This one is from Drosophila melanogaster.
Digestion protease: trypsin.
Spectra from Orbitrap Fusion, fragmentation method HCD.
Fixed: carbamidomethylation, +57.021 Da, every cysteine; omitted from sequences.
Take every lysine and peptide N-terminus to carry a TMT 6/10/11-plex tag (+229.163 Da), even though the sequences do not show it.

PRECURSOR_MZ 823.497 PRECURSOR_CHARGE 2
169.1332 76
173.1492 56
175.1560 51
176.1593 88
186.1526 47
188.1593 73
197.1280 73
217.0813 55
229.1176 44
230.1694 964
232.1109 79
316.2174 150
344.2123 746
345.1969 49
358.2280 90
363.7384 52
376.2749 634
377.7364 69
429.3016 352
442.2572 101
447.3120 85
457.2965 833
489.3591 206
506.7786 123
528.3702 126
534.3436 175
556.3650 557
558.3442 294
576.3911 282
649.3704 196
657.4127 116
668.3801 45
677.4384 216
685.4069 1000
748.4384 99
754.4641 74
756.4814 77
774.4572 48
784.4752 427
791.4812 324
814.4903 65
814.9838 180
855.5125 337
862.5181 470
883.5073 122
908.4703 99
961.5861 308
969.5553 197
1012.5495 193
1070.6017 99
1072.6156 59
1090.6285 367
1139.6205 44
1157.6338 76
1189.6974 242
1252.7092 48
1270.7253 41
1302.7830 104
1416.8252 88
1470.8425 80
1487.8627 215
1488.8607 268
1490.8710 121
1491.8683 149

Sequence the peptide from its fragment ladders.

The precursor ion at m/z 823.497 carries charge 2+, so its neutral mass is 1644.979 Da.

Take water plus a proton (19.018) as the start and read the y series from the C-terminus:
y1 376.2749: +357.2571 = K(+229.16)
y2 489.3591: +113.0842 = L/I
y3 576.3911: +87.0320 = S
y4 677.4384: +101.0473 = T
y5 791.4812: +114.0428 = N
y6 862.5181: +71.0369 = A
y7 961.5861: +99.0680 = V
y8 1090.6285: +129.0424 = E
y9 1189.6974: +99.0689 = V
y10 1302.7830: +113.0856 = L/I
Spacing between the final y ion and MH+: 343.20 = N with the terminal +229.16

The b series goes from the N-terminus, and its starting value is a proton (1.007):
b1 344.2123: +343.2050 = N with the terminal +229.16
b2 457.2965: +113.0842 = L/I
b3 556.3650: +99.0685 = V
b4 685.4069: +129.0419 = E
b5 784.4752: +99.0683 = V
b6 855.5125: +71.0373 = A
b7 969.5553: +114.0428 = N
b8 1070.6017: +101.0464 = T
b9 1157.6338: +87.0321 = S
b10 1270.7253: +113.0915 = L/I
From the final b ion to the whole peptide (MH+ minus water): 357.25 = K(+229.16)

The spectrum is assigned to NLVEVANTSLK, calculated mass 1644.982 Da. The steps do not tell L from I, so the letters chosen there are not shown by the ladders.

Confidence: confident
What each peak is: 229.1176 [int VE], 230.1694 [tag ion], 316.2174 [a1], 344.2123 [b1], 376.2749 [y1], 429.3016 [a2], 457.2965 [b2], 489.3591 [y2], 528.3702 [a3], 556.3650 [b3], 576.3911 [y3], 657.4127 [a4], 668.3801 [b4-NH3], 677.4384 [y4], 685.4069 [b4], 756.4814 [a5], 774.4572 [y5-NH3], 784.4752 [b5], 791.4812 [y5], 814.4903 [parent-H2O++], 814.9838 [parent-NH3++], 855.5125 [b6], 862.5181 [y6], 961.5861 [y7], 969.5553 [b7], 1070.6017 [b8], 1072.6156 [y8-H2O], 1090.6285 [y8], 1139.6205 [b9-H2O], 1157.6338 [b9], 1189.6974 [y9], 1252.7092 [b10-H2O], 1270.7253 [b10], 1302.7830 [y10]